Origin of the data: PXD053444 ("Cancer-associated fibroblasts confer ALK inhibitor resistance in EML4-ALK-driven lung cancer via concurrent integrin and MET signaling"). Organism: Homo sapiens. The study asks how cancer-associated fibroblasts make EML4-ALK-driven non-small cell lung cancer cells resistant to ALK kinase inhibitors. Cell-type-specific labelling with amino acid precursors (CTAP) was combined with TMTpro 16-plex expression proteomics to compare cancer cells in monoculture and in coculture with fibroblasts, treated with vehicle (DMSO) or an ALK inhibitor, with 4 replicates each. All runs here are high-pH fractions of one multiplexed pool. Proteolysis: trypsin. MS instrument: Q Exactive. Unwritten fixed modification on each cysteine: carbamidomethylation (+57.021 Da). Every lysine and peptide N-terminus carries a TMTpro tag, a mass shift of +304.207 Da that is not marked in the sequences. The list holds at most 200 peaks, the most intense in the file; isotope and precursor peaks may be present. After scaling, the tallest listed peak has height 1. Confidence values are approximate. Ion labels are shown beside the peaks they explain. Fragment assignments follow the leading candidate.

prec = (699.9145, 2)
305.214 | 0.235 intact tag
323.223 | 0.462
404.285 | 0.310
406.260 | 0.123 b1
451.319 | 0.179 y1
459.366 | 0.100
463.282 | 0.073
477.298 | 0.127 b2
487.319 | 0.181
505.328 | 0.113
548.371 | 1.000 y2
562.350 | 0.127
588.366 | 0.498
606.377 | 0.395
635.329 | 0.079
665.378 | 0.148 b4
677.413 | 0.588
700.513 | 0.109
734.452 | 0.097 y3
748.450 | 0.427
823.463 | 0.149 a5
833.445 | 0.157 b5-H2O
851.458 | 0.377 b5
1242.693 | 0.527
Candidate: TATSWPK
Probability: 0.98
Molecular formula: C52[13C]14H105N11[15N]4O17
Precursor mass error: -1.4 ppm
Explained intensity: 39%
Backbone bonds with an ion: 5 of 6
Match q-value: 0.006
Source protein: Lipase maturation factor 2 (LMF2, Q9BU23)
Observed mass: 1397.814 Da
Residues the ladder does not order: T3-S4